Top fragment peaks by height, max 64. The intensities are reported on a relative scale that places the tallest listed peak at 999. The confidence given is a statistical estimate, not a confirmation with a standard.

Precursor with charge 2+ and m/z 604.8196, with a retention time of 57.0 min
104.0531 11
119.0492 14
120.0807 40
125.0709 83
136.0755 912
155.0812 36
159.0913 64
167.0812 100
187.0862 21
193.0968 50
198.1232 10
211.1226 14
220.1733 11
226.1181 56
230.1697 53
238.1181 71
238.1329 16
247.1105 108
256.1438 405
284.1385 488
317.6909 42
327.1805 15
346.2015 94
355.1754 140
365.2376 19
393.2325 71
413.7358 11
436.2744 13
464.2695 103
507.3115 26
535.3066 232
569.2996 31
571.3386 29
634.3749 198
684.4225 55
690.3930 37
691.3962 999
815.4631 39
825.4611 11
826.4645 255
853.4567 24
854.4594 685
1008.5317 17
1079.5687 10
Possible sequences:
1. [TMT6plex]-GNVALMFPM, very low
Precursor neutral mass: 1207.625 Da
Identified fragments: y_2 at 247.1105, b_5 at 684.4225, whole tag at 230.1697, imm F at 120.0807, b_6 at 815.4631, b_4 at 571.3386, imm M at 104.0531

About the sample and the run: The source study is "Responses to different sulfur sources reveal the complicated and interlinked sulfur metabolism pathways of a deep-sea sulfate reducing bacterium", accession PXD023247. The sample derives from Oceanidesulfovibrio marinus. Recorded for this sample: run type: fraction series; strain: CS1; material: cells. Protease: trypsin. Measured on Q Exactive Plus (HCD).